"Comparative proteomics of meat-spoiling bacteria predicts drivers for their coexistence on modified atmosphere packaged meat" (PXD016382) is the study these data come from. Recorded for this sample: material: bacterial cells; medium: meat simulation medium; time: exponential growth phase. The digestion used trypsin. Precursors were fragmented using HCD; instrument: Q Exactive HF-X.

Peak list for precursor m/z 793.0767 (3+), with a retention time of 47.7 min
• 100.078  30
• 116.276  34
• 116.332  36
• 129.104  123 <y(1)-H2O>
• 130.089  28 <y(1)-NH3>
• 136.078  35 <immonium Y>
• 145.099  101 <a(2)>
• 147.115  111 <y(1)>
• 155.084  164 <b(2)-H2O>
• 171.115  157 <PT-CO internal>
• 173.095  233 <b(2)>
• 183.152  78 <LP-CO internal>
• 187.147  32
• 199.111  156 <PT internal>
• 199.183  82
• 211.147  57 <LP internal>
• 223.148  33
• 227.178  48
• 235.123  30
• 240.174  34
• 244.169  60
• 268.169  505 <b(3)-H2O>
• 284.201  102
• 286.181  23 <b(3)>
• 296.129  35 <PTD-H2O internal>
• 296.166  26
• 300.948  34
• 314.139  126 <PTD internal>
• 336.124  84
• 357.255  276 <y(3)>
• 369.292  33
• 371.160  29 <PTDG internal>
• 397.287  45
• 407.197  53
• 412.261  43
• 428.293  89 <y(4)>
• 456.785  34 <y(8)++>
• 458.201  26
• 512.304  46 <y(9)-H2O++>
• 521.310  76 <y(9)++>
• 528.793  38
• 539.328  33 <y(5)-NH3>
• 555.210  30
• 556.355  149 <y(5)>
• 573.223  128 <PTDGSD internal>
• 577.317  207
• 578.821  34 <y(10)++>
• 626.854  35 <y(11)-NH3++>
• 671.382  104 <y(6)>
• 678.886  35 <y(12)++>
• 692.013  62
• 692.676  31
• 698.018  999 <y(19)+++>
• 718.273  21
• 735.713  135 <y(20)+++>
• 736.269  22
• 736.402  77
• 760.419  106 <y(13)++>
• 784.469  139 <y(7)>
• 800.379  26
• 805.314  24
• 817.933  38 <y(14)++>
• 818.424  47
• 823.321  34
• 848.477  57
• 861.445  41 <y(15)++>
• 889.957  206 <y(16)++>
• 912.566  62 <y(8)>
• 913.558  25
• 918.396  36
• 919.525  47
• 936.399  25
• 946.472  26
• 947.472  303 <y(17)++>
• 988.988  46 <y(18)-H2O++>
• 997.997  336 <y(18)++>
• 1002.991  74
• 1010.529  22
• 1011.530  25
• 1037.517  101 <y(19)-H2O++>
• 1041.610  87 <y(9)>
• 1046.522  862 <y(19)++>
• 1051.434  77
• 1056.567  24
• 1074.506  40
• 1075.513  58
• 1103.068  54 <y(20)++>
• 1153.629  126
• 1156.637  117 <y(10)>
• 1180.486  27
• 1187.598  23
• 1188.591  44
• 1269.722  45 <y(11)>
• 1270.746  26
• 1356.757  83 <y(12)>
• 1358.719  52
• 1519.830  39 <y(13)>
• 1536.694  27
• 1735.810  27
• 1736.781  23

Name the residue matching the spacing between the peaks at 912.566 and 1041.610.
With a residue mass of 129.043, glutamate (E) matches the gap of 129.044.

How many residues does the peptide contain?
Its length is 22 residues.

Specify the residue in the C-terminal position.
Lysine (K).

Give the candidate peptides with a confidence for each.
ATLPTDGSDYSIDEKLDQAPIK (99%)